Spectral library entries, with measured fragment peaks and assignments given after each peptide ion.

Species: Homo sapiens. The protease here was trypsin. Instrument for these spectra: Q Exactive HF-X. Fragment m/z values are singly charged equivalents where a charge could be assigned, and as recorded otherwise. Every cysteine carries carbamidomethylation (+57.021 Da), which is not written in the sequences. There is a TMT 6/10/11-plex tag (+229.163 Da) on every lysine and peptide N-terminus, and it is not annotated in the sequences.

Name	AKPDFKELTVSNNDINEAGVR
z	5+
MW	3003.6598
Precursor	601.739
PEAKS
(3388.114, 50); (2247.266, 627) [b14]; (2230.240, 286) [b14-17]; (2132.236, 138) [b13]; (2115.213, 86) [b13-17]; (2018.194, 328) [b12]; (2000.182, 109) [b12-18]; (1904.152, 285) [b11]; (1886.142, 156) [b11-18]; (1817.120, 497) [b10]
(1799.112, 128) [b10-18]; (1789.123, 210) [a10]; (1773.106, 83); (1718.052, 999) [b9]; (1700.041, 565) [b9-18]; (1690.058, 174) [a9]; (1674.026, 220); (1649.041, 177); (1646.027, 89); (1617.003, 642) [b8]
(1589.009, 101) [a8]; (1561.921, 74); (1503.918, 680) [b7]; (1475.922, 121) [a7]; (1374.875, 248) [b6]; (1203.688, 150); (1048.636, 89); (870.548, 468) [b4]; (816.467, 80); (758.417, 122) [y7]
(658.468, 118) [b2]; (645.334, 821) [y6]; (630.473, 69) [a2]; (628.307, 130) [y6-17]; (626.399, 64); (612.396, 277); (578.297, 49); (552.371, 55); (531.290, 201) [y5]; (513.281, 47) [y5-18]
(447.313, 47); (414.126, 49); (408.189, 52); (402.247, 374) [y4]; (387.273, 72); (385.221, 52) [y4-17]; (376.277, 324); (331.210, 216) [y3]; (314.183, 63) [y3-17]; (309.120, 148)
(301.210, 47) [b1]; (248.181, 104); (245.077, 61); (244.094, 82) [int. NE]; (230.171, 656) [intact tag]; (202.083, 84) [int. SN]; (201.124, 57) [int. TV]; (175.119, 435) [y1]; (173.150, 65); (158.093, 113) [y1-17]
(136.076, 139); (120.081, 92) [immonium F]; (110.072, 406); (102.055, 75) [immonium E]
Est. probability: 99%

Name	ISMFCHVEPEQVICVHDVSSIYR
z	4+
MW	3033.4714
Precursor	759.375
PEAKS
(2275.325, 121); (1801.897, 50) [y15]; (1686.823, 86) [b12]; (1587.754, 169) [b11]; (1559.761, 44) [a11]; (1476.721, 42); (1459.696, 118) [b10]; (1447.738, 40) [y12]; (1360.759, 40); (1348.671, 151) [y11]
(1330.653, 40) [b9]; (1235.587, 198) [y10]; (1233.598, 387) [b8]; (1205.605, 29) [a8]; (1104.556, 142) [b7]; (1075.555, 104) [y9]; (1005.487, 359) [b6]; (976.488, 251) [y8]; (914.478, 81); (868.428, 460) [b5]
(840.433, 212) [a5]; (839.428, 142) [y7]; (777.419, 110); (724.401, 241) [y6]; (708.397, 281) [b4]; (680.401, 43) [a4]; (625.332, 101) [y5]; (565.263, 33); (561.328, 190) [b3]; (533.335, 32) [a3]
(512.194, 32) [int. CVHD]; (488.747, 57) [y8^2+]; (466.195, 46); (454.231, 106) [int. PEQV]; (430.287, 68) [b2]; (426.236, 48); (355.162, 332) [int. PEQ]; (352.162, 33) [int. VHD]; (348.168, 38); (343.255, 66) [b1]
(338.183, 38) [y2]; (338.136, 28); (321.157, 53) [y2-17]; (315.260, 31) [a1]; (270.103, 27); (258.109, 59) [int. EQ]; (253.094, 75) [int. HD]; (244.130, 27); (240.098, 37) [int. EQ-18]; (237.135, 42) [int. HV]
(230.171, 145) [intact tag]; (228.135, 28) [int. QV]; (227.103, 112) [int. EP]; (209.140, 40) [int. HV-28]; (209.093, 35) [int. EP-18]; (199.108, 63) [int. EP-28]; (175.119, 142) [y1]; (158.093, 30) [y1-17]; (136.076, 54) [immonium Y]; (133.043, 204) [immonium C(cam)]
(120.081, 135) [immonium F]; (110.072, 999) [immonium H]; (102.055, 34) [immonium E]; (101.071, 56) [immonium Q]
Est. probability: 99%

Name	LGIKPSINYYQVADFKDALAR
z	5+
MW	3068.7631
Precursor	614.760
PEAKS
(1736.023, 50) [b11]; (1625.891, 74) [y12]; (1607.963, 70) [b10]; (1579.966, 32) [a10]; (1559.845, 642); (1462.827, 216) [y11]; (1445.806, 232) [y11-17]; (1444.900, 302) [b9]; (1416.903, 245) [a9]; (1334.768, 349) [y10]
(1288.679, 45); (1281.834, 999) [b8]; (1253.839, 107) [a8]; (1235.699, 372) [y9]; (1228.764, 394); (1216.705, 83); (1210.723, 60); (1167.791, 214) [b7]; (1164.661, 110) [y8]; (1139.796, 179) [a7]
(1087.661, 34); (1054.705, 227) [b6]; (1049.634, 271) [y7]; (1036.696, 88) [b6-18]; (1025.711, 94); (1014.606, 35); (944.492, 33); (870.621, 580) [b4]; (842.626, 61) [a4]; (829.962, 76)
(828.506, 56); (806.428, 35); (768.448, 140); (752.359, 49); (743.452, 81); (725.440, 36); (717.436, 40); (681.323, 46); (674.358, 114); (500.357, 67)
(473.330, 115); (430.279, 180) [y4]; (412.220, 41) [int. PSIN]; (400.277, 34) [b2]; (376.277, 71); (343.255, 48) [b1]; (334.141, 36) [int. ADF]; (314.172, 36); (299.139, 34); (292.130, 41) [int. YQ]
(243.135, 37); (230.171, 246) [intact tag]; (214.021, 53); (200.140, 36); (186.113, 56); (183.113, 34); (181.098, 125); (175.120, 162) [y1]; (136.076, 793) [immonium Y]; (120.081, 237) [immonium F]
(119.050, 56); (110.072, 59); (102.055, 54); (101.071, 55) [immonium Q]
Est. probability: 99%

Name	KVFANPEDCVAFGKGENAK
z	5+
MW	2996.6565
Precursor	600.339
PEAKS
(2840.669, 26); (1800.013, 46); (1753.932, 37) [y12]; (1637.907, 42); (1519.800, 101) [b9]; (1478.877, 59) [y10]; (1437.840, 30); (1428.793, 205); (1411.768, 30); (1379.809, 417) [y9]
(1366.798, 22); (1359.772, 388) [b8]; (1308.772, 348) [y8]; (1244.744, 143) [b7]; (1237.759, 48); (1227.715, 36) [b7-17]; (1224.687, 51); (1221.681, 29); (1216.747, 48) [a7]; (1199.651, 250)
(1161.702, 229) [y7]; (1151.646, 62); (1135.691, 60); (1115.699, 32) [b6]; (1104.680, 26) [y6]; (1044.538, 20); (1042.529, 38); (1018.648, 999) [b5]; (1004.566, 21); (990.653, 95) [a5]
(973.623, 57); (921.629, 23); (912.489, 29); (904.604, 179) [b4]; (876.609, 52) [a4]; (833.568, 108) [b3]; (821.454, 25); (805.573, 35) [a3]; (746.413, 104); (686.499, 49) [b2]
(672.401, 23); (602.336, 44); (587.430, 21) [b1]; (571.359, 21); (561.357, 71) [y3]; (472.295, 22); (447.314, 52) [y2]; (415.288, 20) [int. GK]; (411.152, 25); (376.277, 122) [y1]
(342.131, 85) [int. PED]; (330.271, 23); (313.245, 22); (288.204, 80); (230.171, 332) [intact tag]; (227.103, 42) [int. PE]; (213.088, 21); (199.108, 38) [int. PE-28]; (175.120, 54); (136.076, 41)
(133.061, 28); (133.043, 77) [immonium C(cam)]; (120.081, 105) [immonium F]; (110.072, 49)
Est. probability: 99%

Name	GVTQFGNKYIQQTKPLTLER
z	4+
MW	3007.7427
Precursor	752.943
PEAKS
(3008.752, 999) [prec]; (2991.734, 98); (2964.734, 51); (2852.633, 668); (2834.616, 196); (2817.605, 18) [b19-17]; (2809.618, 20); (2779.594, 49); (2699.515, 81); (2694.502, 77)
(2680.509, 21); (2676.493, 19); (2623.506, 34) [y18]; (2623.483, 21); (2592.522, 29) [b17]; (2394.396, 30) [y16]; (2281.335, 105) [b14]; (2256.167, 133); (2253.339, 52) [a14]; (2247.332, 37) [y15]
(2124.207, 20); (2100.042, 78); (1941.100, 19); (1924.078, 16) [b13]; (1823.033, 21) [b12]; (1719.006, 26) [y12]; (1694.971, 34) [b11]; (1566.911, 51) [b10]; (1555.943, 26) [y11]; (1453.825, 70) [b9]
(1442.859, 46) [y10]; (1425.832, 51) [y10-17]; (1314.798, 27) [y9]; (1290.762, 90) [b8]; (1262.766, 30) [a8]; (1186.740, 34) [y8]; (1085.692, 31) [y7]; (892.475, 19); (762.439, 21) [b5]; (728.432, 127) [y6]
(615.369, 63) [b4]; (587.374, 21) [a4]; (557.351, 19); (518.295, 19) [y4]; (487.310, 32) [b3]; (473.331, 28); (386.261, 49) [b2]; (376.277, 22); (358.266, 37) [a2]; (287.193, 39) [b1]
(262.152, 36); (230.171, 310) [intact tag]; (188.160, 16); (186.154, 19); (183.150, 18); (175.120, 208) [y1]; (173.150, 24); (158.093, 21) [y1-17]; (155.126, 17); (136.076, 39) [immonium Y]
(120.081, 38) [immonium F]; (112.087, 16) [immonium R-17]; (110.072, 32); (101.071, 19) [immonium Q]
Est. probability: 99%

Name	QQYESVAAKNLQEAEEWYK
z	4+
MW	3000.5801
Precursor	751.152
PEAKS
(2277.185, 131) [b16]; (2249.188, 41) [a16]; (2148.140, 164) [b15]; (2120.146, 41) [y14-17]; (2019.100, 120) [b14]; (1948.060, 302) [b13]; (1920.065, 54) [a13]; (1819.019, 220) [b12]; (1791.024, 63) [a12]; (1690.959, 264) [b11]
(1662.966, 113) [a11]; (1577.875, 376) [b10]; (1549.881, 65) [a10]; (1463.833, 310) [b9]; (1435.836, 59) [a9]; (1424.788, 43); (1325.719, 94); (1035.533, 85) [b7]; (1033.612, 63); (983.503, 62) [y5]
(964.497, 141) [b6]; (946.486, 106) [b6-18]; (865.428, 313) [b5]; (854.463, 134) [y4]; (847.418, 329) [b5-18]; (778.396, 185) [b4]; (727.469, 46); (725.421, 387) [y3]; (708.394, 113) [y3-17]; (649.353, 158) [b3]
(621.357, 64) [a3]; (614.384, 56) [int. AAKN]; (604.331, 61); (539.341, 966) [y2]; (505.320, 57); (500.341, 76) [int. AAK]; (486.289, 293) [b2]; (429.303, 46) [int. AK]; (376.277, 999) [y1]; (358.230, 172) [b1]
(338.183, 55); (330.235, 48) [a1]; (313.245, 42); (312.120, 42); (270.125, 47); (259.094, 64) [int. EE]; (258.109, 74) [int. QE]; (248.182, 132); (241.083, 77) [int. EE-18]; (230.171, 787) [intact tag]
(201.088, 107) [int. EA]; (199.072, 46); (187.087, 42); (175.120, 60); (173.150, 77); (173.093, 65) [int. EA-28]; (170.061, 63); (159.092, 797) [immonium W]; (136.076, 514) [immonium Y]; (132.081, 91)
(120.081, 155); (110.072, 148); (102.055, 187) [immonium E]; (101.071, 58) [immonium Q]
Est. probability: 99%